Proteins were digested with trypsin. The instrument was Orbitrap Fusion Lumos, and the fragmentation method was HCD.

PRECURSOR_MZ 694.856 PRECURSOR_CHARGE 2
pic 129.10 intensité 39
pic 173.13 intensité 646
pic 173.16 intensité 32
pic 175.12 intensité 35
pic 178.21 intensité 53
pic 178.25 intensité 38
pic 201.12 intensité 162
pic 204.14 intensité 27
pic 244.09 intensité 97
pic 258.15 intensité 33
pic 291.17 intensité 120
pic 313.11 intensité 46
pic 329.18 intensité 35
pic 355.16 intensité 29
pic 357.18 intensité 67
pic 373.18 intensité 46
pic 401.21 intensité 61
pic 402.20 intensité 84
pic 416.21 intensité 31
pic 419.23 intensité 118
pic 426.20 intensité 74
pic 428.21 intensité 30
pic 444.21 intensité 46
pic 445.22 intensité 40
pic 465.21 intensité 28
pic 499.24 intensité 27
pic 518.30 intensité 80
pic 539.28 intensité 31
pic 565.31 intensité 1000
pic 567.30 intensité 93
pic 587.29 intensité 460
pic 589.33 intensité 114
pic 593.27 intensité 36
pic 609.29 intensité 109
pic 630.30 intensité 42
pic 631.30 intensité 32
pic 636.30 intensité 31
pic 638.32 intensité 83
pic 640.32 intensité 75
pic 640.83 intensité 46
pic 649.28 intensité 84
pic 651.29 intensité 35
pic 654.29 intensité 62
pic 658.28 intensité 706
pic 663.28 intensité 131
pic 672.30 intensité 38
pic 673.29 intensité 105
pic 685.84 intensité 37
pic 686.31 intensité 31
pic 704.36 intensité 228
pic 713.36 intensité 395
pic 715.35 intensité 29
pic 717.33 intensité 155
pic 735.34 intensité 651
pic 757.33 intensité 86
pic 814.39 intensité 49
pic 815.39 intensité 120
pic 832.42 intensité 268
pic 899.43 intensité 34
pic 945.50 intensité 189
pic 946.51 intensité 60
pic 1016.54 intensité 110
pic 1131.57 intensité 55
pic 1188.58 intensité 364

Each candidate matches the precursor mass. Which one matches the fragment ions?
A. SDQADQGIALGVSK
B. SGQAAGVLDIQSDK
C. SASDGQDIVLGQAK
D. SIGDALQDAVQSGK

Best fit: D

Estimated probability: 0.99
Explained peaks: 173.13 -> a2, 1188.58 -> y12, 832.42 -> y8, 704.36 -> y7, 945.50 -> y9, 201.12 -> b2, 815.39 -> y8-17, 291.17 -> y3, 419.23 -> y4, 589.33 -> y6, 1016.54 -> y10, 244.09 -> GDA internal, 402.20 -> y4-17, 518.30 -> y5, 426.20 -> b5-18, 357.18 -> LQD internal, 401.21 -> y4-18, 1131.57 -> y11, 814.39 -> y8-18, 444.21 -> b5, 373.18 -> b4, 129.10 -> y1-18, 685.84 -> precursor-18(2+), 258.15 -> b3, 416.21 -> a5, 539.28 -> b6-18, 355.16 -> b4-18, 204.14 -> y2